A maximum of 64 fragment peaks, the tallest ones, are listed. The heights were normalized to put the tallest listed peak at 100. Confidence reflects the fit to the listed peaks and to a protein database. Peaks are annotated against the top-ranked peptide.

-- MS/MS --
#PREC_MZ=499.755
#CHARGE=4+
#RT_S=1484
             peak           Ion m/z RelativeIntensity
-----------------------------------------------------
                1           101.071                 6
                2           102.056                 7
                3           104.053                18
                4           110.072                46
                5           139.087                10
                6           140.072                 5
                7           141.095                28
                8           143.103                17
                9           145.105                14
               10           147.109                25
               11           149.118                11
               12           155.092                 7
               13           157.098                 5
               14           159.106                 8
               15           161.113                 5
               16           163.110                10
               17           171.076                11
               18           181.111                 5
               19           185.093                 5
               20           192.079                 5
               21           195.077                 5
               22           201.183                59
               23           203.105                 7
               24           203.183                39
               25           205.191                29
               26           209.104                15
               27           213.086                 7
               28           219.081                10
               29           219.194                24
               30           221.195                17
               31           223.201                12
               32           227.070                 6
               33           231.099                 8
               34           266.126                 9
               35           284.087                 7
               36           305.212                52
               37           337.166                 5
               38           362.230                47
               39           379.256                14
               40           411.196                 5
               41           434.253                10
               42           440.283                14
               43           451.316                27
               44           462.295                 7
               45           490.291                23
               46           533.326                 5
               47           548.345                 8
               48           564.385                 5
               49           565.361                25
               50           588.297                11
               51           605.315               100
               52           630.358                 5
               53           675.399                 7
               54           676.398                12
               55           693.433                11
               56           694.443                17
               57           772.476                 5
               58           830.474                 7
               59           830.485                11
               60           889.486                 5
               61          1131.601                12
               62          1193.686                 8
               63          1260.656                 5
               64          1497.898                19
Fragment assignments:
mz,ion
101.07,Imm-Q
102.06,Imm-E
104.05,Imm-M
110.07,Imm-H
305.21,cleaved tag
362.23,b1
451.32,y1
462.30,a2
490.29,b2
565.36,y2
588.30,b3-NH3
605.32,b3
676.40,y3-NH3
830.47,y4
1131.60,y7
1260.66,y8
Possible identities:
1. [iTRAQ8plex]-GQDMETEAHQNK[iTRAQ8plex]: very strong
PTMs: an iTRAQ 8-plex tag on the N-terminus and an iTRAQ 8-plex tag on K12; Theoretical neutral mass: 1994.9941 Da; Share of listed intensity explained: 41%; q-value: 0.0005; Protein's organism: Homo sapiens; Observed mass: 1994.991 Da

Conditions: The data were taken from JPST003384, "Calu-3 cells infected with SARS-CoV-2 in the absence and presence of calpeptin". In terms of species, the sample is from Homo sapiens. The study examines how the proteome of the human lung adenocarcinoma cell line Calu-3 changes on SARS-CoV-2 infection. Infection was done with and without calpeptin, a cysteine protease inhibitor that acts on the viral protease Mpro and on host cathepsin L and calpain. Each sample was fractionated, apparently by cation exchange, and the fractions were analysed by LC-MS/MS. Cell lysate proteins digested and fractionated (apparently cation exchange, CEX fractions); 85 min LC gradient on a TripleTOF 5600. The sample: strain: Calu-3; material: cells. Protease used: trypsin. Run on TripleTOF 5600.